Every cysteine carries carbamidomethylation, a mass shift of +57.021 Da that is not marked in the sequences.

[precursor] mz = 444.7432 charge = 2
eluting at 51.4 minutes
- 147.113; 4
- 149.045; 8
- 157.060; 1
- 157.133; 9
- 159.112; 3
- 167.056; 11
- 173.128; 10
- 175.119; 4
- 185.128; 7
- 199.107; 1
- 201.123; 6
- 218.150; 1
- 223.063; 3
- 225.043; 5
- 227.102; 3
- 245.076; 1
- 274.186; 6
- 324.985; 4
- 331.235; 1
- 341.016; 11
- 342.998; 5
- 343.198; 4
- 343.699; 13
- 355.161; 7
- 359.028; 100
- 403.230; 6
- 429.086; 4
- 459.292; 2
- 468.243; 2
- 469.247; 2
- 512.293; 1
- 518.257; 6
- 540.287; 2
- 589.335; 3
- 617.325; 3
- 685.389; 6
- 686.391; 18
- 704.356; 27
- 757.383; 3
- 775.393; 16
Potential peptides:
#1 IASVDEVR (99%)
Modifications: none
Intensity explained: 27%
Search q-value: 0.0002
Protein's organism: Bdellovibrio bacteriovorus
Order not shown by the fragments: none
Marked peaks: y1 = 175.119, y2 = 274.186, y3 = 403.230, y4 = 518.257, y5 = 617.325, y6 = 704.356, y7 = 775.393, b2 = 185.128, y7-H2O = 757.383, b5-H2O = 468.243, a2 = 157.133

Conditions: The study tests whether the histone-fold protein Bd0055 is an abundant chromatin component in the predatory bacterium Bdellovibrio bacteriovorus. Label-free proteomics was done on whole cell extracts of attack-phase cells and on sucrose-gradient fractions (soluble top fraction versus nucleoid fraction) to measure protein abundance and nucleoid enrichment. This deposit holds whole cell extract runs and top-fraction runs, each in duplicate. Whole cell extracts or sucrose-gradient fractions digested with LysC/trypsin (iST PreOmics kit); nano-LC C18 with DMSO/formic acid gradients; data-dependent positive mode on Q Exactive (HCD) or LTQ Orbitrap Velos (CID); MaxQuant label-free quantification. Recorded for this sample: organism: Bdellovibrio bacteriovorus; material: cells; extract: whole cell extract; method: Q Exactive, HCD, 120 min gradient. Protein digestion was performed with trypsin. Tandem mass spectra were obtained by HCD.